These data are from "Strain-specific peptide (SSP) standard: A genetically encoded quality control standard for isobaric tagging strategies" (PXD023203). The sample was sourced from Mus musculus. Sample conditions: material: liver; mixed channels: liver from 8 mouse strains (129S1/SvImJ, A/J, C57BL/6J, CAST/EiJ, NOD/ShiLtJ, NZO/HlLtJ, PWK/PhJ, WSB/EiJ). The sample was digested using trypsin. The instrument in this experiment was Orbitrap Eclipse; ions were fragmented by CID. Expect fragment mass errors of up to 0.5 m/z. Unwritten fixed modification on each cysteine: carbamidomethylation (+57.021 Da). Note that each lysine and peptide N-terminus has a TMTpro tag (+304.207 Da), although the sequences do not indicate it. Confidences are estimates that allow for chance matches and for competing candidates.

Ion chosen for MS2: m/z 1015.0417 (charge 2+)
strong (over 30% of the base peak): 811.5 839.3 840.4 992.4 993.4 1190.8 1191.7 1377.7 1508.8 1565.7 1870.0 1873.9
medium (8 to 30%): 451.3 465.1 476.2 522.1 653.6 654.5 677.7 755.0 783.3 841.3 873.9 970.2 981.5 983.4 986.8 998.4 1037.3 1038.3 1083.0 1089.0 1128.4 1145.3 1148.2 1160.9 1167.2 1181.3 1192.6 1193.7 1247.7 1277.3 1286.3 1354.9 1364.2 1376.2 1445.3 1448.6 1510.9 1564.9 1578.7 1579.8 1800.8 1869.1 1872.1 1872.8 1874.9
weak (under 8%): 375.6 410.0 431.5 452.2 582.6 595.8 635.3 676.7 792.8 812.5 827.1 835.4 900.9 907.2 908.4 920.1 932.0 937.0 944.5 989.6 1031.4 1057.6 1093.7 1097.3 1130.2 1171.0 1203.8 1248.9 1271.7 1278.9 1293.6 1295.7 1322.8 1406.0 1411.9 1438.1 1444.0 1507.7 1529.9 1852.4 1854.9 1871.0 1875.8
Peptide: CGPGYPTPLEAMK
Confidence in the match: 99%
PTMs: only the fixed ones; Molecular formula: C78[13C]14H147N17[15N]4O25S2; Precursor error: +0.9 ppm; Share of listed intensity explained: 26%; Bonds covered: 10 of 12; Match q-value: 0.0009; Neutral mass: 2028.069 Da; Stretches of unproven order: P3-G4, P8-L9
Peak labels:
ion	m/z
y1	451.3
y1 M+1	452.2
b1	465.1
b2	522.1
y2	582.6
y8^2+	595.8
y3-18	635.3
y3	653.6
y9^2+	677.7
y12^2+	783.3
a5	811.5
b5	839.3
y6	992.4
b7	1037.3
y7	1093.7
y8	1190.8
b9	1247.7
b9 M+1	1248.9
y11	1507.7
y12	1564.9
b12	1578.7